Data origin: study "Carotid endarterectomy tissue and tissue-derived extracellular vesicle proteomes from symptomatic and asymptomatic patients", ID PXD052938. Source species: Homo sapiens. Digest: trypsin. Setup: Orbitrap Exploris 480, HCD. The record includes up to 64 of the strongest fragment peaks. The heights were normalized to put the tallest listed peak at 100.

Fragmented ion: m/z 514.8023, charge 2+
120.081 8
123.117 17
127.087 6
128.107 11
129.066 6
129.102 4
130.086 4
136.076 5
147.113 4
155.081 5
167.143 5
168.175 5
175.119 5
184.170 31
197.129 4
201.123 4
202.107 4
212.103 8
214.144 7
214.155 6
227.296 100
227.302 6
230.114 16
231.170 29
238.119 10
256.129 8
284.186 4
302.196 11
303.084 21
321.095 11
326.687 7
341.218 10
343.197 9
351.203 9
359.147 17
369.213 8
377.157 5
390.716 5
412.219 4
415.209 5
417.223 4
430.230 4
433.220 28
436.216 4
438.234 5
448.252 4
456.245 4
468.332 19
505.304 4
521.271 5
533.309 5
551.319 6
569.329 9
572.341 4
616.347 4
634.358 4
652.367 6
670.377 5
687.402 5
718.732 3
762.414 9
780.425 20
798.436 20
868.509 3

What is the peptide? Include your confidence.
1) GPTISLTQIV (very strong, 99%)

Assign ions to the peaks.
231.17,y2
155.08,b2
256.13,b3
369.21,b4
456.25,b5
569.33,b6
670.38,b7
798.44,b8
341.22,y3-18
238.12,b3-18
351.20,b4-18
438.23,b5-18
551.32,b6-18
652.37,b7-18
780.43,b8-18
127.09,a2
343.20,internal LTQ
430.23,internal SLTQ

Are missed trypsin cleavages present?
None.

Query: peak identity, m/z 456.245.
The signal at m/z 456.245 is annotated b5: the first 5 residues (GPTIS), charge 1+.

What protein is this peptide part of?
V-type proton ATPase subunit S1 (ATP6AP1, Q15904), residues 461 to 470.

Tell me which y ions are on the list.
y2.